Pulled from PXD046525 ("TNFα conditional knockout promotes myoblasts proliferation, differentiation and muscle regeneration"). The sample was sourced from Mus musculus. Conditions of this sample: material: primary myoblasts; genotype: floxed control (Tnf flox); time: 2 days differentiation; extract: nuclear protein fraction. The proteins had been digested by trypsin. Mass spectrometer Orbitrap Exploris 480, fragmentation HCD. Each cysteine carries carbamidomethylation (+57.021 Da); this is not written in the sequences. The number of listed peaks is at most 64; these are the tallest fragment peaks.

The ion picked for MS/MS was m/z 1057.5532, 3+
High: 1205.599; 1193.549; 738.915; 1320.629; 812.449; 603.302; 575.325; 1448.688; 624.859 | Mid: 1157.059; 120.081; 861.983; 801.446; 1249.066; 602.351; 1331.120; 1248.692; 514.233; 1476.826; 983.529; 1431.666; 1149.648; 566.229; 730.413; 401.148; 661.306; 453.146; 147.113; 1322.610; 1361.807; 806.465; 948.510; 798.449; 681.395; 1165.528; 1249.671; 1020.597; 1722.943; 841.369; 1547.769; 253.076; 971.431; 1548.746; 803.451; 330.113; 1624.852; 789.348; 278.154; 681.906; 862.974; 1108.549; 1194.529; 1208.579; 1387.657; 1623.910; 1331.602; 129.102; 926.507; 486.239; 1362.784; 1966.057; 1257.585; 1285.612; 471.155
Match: KLWHQLTLEVLDFVQDPCFAQGDGLIK (0.99)
Modifications: only the fixed ones
Molecular formula: C146H224N36O41S
Precursor mass error: +3.4 ppm
Intensity explained: 60%
Bonds covered: 16 of 26
Taxon: Mus musculus
Observed mass: 3169.638 Da
Residues the ladder does not order: K1-L6, T7-L8, G22-I26
Explained peaks: 120.081 -> imm F, 129.102 -> y1-H2O, 147.113 -> y1, 575.325 -> b9++, 602.351 -> y6, 603.302 -> y11++, 624.859 -> b10++, 681.395 -> b11++, 730.413 -> y7, 738.915 -> b12++, 801.446 -> y8, 803.451 -> b13-H2O++, 806.465 -> b6, 812.449 -> b13++, 861.983 -> b14++, 948.510 -> y9, 983.529 -> b16++, 1020.597 -> b8, 1108.549 -> y10, 1149.648 -> b9, 1205.599 -> y11, 1320.629 -> y12, 1361.807 -> b11, 1431.666 -> y13-NH3, 1448.688 -> y13, 1476.826 -> b12, 1547.769 -> y14, 1623.910 -> b13, 1722.943 -> b14, 1966.057 -> b16